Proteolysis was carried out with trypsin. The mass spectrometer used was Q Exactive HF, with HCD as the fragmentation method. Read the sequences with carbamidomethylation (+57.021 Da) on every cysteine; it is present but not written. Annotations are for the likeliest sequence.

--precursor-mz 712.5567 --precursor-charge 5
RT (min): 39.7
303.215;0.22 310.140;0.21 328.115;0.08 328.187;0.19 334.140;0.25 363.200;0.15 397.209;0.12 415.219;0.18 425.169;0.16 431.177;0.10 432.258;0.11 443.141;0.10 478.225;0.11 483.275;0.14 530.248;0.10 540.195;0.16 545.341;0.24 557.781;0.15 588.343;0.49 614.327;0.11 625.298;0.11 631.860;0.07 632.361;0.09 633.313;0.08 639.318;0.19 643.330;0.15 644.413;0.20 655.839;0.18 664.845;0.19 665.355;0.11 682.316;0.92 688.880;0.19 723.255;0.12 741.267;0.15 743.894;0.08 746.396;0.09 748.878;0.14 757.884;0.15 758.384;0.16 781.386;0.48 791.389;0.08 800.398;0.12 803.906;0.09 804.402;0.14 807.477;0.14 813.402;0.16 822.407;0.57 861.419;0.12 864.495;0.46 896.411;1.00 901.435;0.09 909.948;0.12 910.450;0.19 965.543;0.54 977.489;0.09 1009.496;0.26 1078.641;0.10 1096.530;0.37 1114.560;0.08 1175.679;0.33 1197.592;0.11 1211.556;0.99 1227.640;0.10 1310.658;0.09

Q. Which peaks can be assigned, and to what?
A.
303.22: y2 +KR
432.26: y3 +E
545.34: y4 +I
644.41: y5 +V
807.48: y6 +Y
864.50: y7 +G
965.54: y8 +T
483.28: y8 2+
1175.68: y10 +PL
588.34: y10 2+
631.86: y11 2+ +S
688.88: y13 2+ +GG
746.40: y14 2+ +D
803.91: y15 2+ +D
861.42: y16 2+ +D
909.95: y17 2+ +P
639.32: y18 3+ +P
334.14: b3 +FGE
791.39: b7
977.49: b9 +SV
1114.56: b10 +H
557.78: b10 2+
1227.64: b11 +L
614.33: b11 2+
664.85: b12 2+ +T
757.88: b13 2+ +W
822.41: b14 2+ +E
901.44: y17-NH3 2+
655.84: b12-H2O 2+
748.88: b13-H2O 2+
813.40: b14-H2O 2+
910.45: b16-H2O 2+
310.14: PPD internal
328.12: PDD internal
425.17: PPDD internal
443.14: PDDD internal
540.20: PPDDD internal
632.36: y11 2+ isotope
758.38: b13 2+ isotope
804.40: y15 2+ isotope

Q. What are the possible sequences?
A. FGEITKDSVHLTWEPPDDDGGSPLTGYVIEKR
Chance of being right: 99%
Alternative assignments: nothing close
Likely also present: LVDSLDVGFDTSR (2+, m/z 712.36): b3 328.19, y3 363.20, b4 415.22, y4 478.23, y5 625.30, b6 643.33, y6 682.32, y7 781.39, y8 896.41, y9 1009.50, y10 1096.53, y11 1211.56